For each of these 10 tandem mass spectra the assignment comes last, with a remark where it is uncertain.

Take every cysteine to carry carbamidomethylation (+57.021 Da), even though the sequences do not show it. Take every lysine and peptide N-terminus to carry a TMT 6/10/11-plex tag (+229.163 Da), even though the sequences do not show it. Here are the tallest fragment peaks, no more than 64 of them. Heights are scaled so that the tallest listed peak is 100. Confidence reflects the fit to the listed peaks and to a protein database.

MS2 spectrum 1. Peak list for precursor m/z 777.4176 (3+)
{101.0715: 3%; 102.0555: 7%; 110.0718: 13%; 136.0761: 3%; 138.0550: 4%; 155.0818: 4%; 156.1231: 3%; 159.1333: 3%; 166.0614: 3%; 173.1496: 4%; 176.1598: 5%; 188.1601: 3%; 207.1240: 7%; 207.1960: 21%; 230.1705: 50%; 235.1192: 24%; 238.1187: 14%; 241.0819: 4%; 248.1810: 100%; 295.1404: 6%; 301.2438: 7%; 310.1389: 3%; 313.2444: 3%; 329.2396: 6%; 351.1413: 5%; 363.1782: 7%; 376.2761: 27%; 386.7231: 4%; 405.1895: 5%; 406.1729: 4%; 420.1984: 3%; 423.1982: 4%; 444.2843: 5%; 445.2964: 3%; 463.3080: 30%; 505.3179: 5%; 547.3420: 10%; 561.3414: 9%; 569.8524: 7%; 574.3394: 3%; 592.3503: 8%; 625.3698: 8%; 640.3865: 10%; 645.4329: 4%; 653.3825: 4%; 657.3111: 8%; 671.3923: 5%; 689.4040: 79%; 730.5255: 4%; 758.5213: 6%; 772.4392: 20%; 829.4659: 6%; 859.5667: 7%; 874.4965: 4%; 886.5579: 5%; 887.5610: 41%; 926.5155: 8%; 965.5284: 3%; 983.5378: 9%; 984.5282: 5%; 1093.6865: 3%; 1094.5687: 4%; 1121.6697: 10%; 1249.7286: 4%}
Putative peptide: not identified

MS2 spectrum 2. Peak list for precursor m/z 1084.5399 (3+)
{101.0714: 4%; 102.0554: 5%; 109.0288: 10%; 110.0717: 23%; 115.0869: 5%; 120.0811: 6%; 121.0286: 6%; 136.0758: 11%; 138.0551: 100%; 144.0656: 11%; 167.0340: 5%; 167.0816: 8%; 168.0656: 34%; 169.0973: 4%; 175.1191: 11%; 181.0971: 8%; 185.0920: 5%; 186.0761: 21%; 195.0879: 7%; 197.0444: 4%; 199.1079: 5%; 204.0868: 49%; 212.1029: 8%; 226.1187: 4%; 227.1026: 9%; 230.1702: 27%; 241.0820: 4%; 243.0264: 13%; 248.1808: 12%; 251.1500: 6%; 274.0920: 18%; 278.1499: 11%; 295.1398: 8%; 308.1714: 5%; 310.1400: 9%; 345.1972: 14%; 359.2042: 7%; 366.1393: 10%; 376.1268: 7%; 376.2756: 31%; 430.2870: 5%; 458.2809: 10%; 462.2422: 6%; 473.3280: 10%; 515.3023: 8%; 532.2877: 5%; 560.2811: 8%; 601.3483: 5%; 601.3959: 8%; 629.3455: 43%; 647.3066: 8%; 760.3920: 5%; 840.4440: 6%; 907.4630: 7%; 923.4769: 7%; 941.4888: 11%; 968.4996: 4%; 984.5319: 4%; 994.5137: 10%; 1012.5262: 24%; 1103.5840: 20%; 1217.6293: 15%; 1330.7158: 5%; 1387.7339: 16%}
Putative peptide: not identified

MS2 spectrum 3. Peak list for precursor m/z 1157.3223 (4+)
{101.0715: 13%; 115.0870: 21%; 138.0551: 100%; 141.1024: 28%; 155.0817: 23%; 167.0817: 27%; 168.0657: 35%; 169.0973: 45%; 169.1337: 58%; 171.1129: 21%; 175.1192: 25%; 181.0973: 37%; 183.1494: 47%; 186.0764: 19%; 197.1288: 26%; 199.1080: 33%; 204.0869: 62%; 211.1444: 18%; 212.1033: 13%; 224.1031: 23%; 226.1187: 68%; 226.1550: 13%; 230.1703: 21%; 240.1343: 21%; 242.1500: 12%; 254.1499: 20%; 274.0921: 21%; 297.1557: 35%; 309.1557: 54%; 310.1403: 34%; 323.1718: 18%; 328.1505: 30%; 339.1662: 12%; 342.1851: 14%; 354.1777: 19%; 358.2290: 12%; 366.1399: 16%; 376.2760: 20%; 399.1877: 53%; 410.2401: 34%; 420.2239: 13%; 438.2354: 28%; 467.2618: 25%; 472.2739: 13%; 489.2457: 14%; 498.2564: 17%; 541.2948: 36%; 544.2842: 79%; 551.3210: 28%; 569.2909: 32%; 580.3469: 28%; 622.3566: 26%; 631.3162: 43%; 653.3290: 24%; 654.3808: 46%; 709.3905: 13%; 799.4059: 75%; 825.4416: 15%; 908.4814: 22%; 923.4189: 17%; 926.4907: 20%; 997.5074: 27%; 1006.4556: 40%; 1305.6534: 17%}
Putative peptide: no confident match

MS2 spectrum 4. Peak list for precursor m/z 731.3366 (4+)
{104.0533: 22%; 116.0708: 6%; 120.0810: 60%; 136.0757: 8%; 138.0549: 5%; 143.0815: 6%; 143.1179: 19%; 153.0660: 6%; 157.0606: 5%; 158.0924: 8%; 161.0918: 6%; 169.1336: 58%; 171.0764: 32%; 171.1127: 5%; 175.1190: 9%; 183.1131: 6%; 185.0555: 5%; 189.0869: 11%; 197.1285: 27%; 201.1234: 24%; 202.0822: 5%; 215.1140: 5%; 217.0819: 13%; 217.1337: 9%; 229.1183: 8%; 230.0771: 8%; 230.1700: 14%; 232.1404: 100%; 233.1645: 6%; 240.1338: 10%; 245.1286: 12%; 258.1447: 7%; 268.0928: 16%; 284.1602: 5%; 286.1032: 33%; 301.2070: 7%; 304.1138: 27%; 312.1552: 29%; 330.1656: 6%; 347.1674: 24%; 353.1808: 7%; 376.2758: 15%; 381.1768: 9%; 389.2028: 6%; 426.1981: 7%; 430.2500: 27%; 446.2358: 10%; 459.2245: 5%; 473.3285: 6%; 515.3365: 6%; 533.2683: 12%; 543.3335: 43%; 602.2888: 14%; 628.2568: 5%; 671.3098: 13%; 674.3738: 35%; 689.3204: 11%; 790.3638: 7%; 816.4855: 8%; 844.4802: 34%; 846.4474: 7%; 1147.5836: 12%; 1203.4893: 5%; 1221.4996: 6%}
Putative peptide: AELMGISTDIFPVDNSDTSS[Phospho]SVDGR (0.85) / AELMGISTDIFPVDNSDTS[Phospho]SSVDGR (0.05)
Calculated monoisotopic mass: 2921.3205 Da; Mass error: -1.1 ppm; Bonds covered: 11 of 24
What each peak is, assuming the first: 175.1190: y1 +R | 232.1404: y2 +G | 347.1674: y3 +D | 446.2358: y4 +V | 533.2683: y5 +S | 301.2070: b1 +A | 430.2500: b2 +E | 543.3335: b3 +L | 674.3738: b4 +M | 844.4802: b6 +GI | 1147.5836: b9 +STD | 158.0924: y1-17 | 215.1140: y2-17 | 602.2888: y6-98 | 689.3204: y7-98 | 790.3638: y8-98 | 1221.4996: y12-98 | 515.3365: a3 | 816.4855: a6 | 143.1179: internal GI-28 | 161.0918: internal ST-28 | 169.1336: internal PV-28 | 171.0764: internal ST-18 | 171.1127: internal GI | 183.1131: internal IS-18 | 189.0869: internal ST | 197.1285: internal PV | 201.1234: internal IS | 202.0822: internal NS | 217.0819: internal TD | 217.1337: internal LM-28 | 229.1183: internal DI | 230.0771: internal DN | 240.1338: internal GIS-18 | 245.1286: internal LM | 258.1447: internal GIS | 286.1032: internal STD-18 | 304.1138: internal STD | 312.1552: internal PVD | 330.1656: internal TDI | 426.1981: internal PVDN | 459.2245: internal FPVD | 628.2568: internal PVDNSD | 104.0533: imm. M | 120.0810: imm. F | 230.1700: whole tag

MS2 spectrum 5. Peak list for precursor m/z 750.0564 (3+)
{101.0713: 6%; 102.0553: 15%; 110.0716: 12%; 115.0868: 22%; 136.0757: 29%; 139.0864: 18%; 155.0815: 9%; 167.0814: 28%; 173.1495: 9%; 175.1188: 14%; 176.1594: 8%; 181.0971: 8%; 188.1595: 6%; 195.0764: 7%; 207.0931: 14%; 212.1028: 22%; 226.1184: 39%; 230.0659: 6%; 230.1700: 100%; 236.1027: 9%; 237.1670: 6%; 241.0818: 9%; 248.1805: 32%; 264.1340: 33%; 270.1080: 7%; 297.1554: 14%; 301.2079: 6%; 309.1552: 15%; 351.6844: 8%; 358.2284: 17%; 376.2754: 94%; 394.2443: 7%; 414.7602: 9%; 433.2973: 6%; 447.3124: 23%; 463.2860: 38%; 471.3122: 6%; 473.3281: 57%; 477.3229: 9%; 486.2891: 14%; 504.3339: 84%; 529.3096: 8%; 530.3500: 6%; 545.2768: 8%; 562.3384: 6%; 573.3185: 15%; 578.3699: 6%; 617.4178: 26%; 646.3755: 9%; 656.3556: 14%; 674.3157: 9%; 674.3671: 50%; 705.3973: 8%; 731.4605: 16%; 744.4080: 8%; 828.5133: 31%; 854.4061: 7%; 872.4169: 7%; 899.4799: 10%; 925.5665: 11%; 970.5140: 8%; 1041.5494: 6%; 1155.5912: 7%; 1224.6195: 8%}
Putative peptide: QQSTPQAANS[Phospho]PPNLGAK as its M+1 isotope (0.99)
Calculated monoisotopic mass: 2246.1462 Da; Bonds covered: 15 of 16
What each peak is: 376.2754: y1 +K | 447.3124: y2 +A | 504.3339: y3 +G | 617.4178: y4 +L | 731.4605: y5 +N | 828.5133: y6 +P | 414.7602: y6^2 | 925.5665: y7 +P | 463.2860: y7^2 | 358.2284: b1 +Q | 486.2891: b2 +Q | 573.3185: b3 +S | 674.3671: b4 +T | 899.4799: b6 +PQ | 970.5140: b7 +A | 1041.5494: b8 +A | 1155.5912: b9 +N | 656.3556: b4-18 | 1224.6195: b10-98 | 646.3755: a4 | 212.1028: internal PN | 226.1184: internal PQ | 297.1554: internal PQA | 309.1552: internal PPN | 101.0713: imm. Q | 230.1700: whole tag

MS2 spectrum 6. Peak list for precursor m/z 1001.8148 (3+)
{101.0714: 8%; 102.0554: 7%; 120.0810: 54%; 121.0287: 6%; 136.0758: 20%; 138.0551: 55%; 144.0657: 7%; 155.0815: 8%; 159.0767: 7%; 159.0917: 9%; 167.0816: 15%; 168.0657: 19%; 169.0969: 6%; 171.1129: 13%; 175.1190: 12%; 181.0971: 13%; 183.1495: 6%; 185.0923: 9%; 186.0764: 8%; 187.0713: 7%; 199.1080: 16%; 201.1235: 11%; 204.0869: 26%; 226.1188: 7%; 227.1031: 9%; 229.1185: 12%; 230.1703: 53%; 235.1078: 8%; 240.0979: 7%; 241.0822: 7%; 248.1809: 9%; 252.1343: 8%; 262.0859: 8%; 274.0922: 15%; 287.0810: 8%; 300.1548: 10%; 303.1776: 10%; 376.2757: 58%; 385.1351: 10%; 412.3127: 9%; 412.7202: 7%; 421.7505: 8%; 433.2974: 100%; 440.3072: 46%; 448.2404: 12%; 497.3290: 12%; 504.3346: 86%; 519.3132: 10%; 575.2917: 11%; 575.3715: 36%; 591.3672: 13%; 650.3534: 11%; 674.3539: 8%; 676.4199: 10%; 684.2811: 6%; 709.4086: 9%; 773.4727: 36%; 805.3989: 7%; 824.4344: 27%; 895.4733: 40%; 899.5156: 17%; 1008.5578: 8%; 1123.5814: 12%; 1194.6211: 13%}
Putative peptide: none found

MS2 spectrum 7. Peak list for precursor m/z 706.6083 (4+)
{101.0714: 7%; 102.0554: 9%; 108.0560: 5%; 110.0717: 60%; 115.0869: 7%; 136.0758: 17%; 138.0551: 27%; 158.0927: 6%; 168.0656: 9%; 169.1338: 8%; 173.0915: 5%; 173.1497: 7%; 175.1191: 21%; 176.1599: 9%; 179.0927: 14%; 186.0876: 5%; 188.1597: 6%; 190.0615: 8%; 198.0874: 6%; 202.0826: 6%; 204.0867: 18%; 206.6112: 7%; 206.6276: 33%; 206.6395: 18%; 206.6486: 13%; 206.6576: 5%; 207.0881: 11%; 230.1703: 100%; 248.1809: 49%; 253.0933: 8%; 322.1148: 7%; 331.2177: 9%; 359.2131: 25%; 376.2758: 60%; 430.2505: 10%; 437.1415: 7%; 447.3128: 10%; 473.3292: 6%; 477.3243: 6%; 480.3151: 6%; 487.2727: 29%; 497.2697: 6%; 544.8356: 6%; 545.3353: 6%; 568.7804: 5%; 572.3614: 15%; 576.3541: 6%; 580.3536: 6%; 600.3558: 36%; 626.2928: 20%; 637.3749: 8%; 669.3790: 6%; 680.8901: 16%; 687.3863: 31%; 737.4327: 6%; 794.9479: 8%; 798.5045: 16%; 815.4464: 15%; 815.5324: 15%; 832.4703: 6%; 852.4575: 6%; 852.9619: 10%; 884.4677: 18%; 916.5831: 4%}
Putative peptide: EAGLSQS[Phospho]HDDLSNATATPSVRK as its M+1 isotope (0.98)
Calculated monoisotopic mass: 2821.4013 Da; Bonds covered: 16 of 21
What each peak is: 376.2758: y1 +K | 815.5324: y5 | 916.5831: y6 +T | 544.8356: y8^2 +TA | 580.3536: y9^2 +A | 637.3749: y10^2 +N | 680.8901: y11^2 +S | 737.4327: y12^2 +L | 794.9479: y13^2 +D | 852.4575: y14^2 +D | 359.2131: b1 +E | 430.2505: b2 +A | 487.2727: b3 +G | 600.3558: b4 +L | 687.3863: b5 +S | 815.4464: b6 +Q | 798.5045: y5-17 | 669.3790: b5-18 | 884.4677: b7-98 | 568.7804: b9-98^2 | 626.2928: b10-98^2 | 331.2177: a1 | 572.3614: a4 | 158.0927: internal NA-28 | 173.0915: internal AT | 186.0876: internal NA | 202.0826: internal SN | 253.0933: internal HD | 101.0714: imm. Q | 102.0554: imm. E | 110.0717: imm. H | 230.1703: whole tag | 545.3353: y8^2 M+1 | 852.9619: y14^2 M+1

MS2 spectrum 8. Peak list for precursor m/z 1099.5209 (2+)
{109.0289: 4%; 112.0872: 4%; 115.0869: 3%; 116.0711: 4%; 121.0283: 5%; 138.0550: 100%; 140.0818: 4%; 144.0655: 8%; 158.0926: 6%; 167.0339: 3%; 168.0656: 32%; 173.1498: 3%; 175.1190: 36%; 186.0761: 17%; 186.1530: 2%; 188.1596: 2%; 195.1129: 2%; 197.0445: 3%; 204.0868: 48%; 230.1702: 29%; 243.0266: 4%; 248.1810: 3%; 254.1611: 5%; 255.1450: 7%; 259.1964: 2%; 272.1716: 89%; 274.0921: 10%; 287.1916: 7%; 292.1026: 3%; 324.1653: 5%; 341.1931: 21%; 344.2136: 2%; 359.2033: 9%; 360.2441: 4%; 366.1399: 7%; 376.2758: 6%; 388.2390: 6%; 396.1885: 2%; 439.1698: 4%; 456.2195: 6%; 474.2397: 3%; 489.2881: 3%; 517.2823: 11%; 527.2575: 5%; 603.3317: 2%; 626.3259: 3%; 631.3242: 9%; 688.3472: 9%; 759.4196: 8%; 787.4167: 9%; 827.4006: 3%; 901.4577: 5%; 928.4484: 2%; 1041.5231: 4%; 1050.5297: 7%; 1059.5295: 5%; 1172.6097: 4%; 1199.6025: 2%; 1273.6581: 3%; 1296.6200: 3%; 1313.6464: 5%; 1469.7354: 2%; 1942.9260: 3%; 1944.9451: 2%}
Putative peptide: GTENGVNGTLTSNVADS[Phospho]PR (0.99)
Calculated monoisotopic mass: 2197.0215 Da; Mass error: +2.6 ppm; Bonds covered: 13 of 18
What each peak is: 175.1190: y1 +R | 272.1716: y2 +P | 439.1698: y3 +S[Phospho] | 287.1916: b1 +G | 388.2390: b2 +T | 517.2823: b3 +E | 631.3242: b4 +N | 688.3472: b5 +G | 787.4167: b6 +V | 901.4577: b7 +N | 1059.5295: b9 +GT | 1172.6097: b10 +L | 1273.6581: b11 +T | 158.0926: y1-17 | 254.1611: y2-18 | 255.1450: y2-17 | 341.1931: y3-98 | 456.2195: y4-98 | 527.2575: y5-98 | 626.3259: y6-98 | 827.4006: y8-98 | 928.4484: y9-98 | 1199.6025: y12-98 | 1313.6464: y13-98 | 1469.7354: y15-98 | 1041.5231: b9-18 | 259.1964: a1 | 360.2441: a2 | 489.2881: a3 | 603.3317: a4 | 759.4196: a6 | 1050.5297: parent-98^2 | 112.0872: imm. R-17 | 230.1702: whole tag

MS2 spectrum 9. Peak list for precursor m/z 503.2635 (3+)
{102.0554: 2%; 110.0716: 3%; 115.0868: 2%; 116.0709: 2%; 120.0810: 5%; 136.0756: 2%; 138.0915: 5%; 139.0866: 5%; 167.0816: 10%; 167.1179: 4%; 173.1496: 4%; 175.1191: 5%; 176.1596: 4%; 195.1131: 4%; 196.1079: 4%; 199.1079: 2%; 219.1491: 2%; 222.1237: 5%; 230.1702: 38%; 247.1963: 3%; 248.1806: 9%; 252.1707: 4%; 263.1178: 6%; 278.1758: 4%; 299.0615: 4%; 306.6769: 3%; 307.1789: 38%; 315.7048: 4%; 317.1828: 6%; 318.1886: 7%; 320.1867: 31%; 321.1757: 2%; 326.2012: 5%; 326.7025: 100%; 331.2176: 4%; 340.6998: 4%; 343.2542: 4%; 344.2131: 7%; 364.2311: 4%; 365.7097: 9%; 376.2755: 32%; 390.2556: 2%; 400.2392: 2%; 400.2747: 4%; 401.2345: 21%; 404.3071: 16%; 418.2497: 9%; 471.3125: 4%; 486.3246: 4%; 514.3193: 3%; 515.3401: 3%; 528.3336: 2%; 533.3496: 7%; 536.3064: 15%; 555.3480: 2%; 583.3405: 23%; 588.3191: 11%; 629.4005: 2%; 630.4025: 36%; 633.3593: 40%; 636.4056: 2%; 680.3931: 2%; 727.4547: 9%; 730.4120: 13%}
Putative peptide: NGLS[Phospho]PPPCK (0.99)
Calculated monoisotopic mass: 1506.7671 Da; Mass error: +1.0 ppm; Bonds covered: 7 of 8
What each peak is: 376.2755: y1 +K | 536.3064: y2 +C | 633.3593: y3 +P | 317.1828: y3^2 | 730.4120: y4 +P | 365.7097: y4^2 | 344.2131: b1 +N | 401.2345: b2 +G | 514.3193: b3 +L | 583.3405: b4-98 | 680.3931: b5-98 | 486.3246: a3 | 230.1702: whole tag

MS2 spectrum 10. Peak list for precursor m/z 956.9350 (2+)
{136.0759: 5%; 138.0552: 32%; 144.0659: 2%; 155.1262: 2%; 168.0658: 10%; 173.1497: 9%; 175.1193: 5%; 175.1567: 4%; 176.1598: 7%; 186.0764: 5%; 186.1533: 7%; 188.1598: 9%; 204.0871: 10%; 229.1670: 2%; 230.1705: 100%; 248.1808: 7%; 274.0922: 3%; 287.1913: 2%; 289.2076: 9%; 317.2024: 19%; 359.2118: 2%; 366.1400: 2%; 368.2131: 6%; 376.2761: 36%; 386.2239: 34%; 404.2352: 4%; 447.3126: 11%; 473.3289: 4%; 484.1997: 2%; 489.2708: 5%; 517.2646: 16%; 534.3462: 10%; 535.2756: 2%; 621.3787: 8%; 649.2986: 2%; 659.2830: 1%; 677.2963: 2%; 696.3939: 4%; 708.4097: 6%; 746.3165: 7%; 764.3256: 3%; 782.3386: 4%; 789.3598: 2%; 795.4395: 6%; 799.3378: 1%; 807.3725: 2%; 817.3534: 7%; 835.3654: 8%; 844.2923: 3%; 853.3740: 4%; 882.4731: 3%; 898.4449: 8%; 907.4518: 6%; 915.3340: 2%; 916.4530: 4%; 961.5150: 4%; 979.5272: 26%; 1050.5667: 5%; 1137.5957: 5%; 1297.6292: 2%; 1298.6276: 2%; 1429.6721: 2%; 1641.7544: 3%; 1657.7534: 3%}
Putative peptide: not identified

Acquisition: The specimen is from Homo sapiens. The study examines how estrogen signaling in breast cancer cells acts upstream and downstream of mTORC1 by comparing phosphoproteomes of cells treated with estrogen alone or with estrogen plus the mTOR inhibitor rapamycin. The samples were TMT-labelled and pooled, and each run holds all conditions mixed. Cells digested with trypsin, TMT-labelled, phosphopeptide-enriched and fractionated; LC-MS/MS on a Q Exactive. Instrument for these spectra: Q Exactive.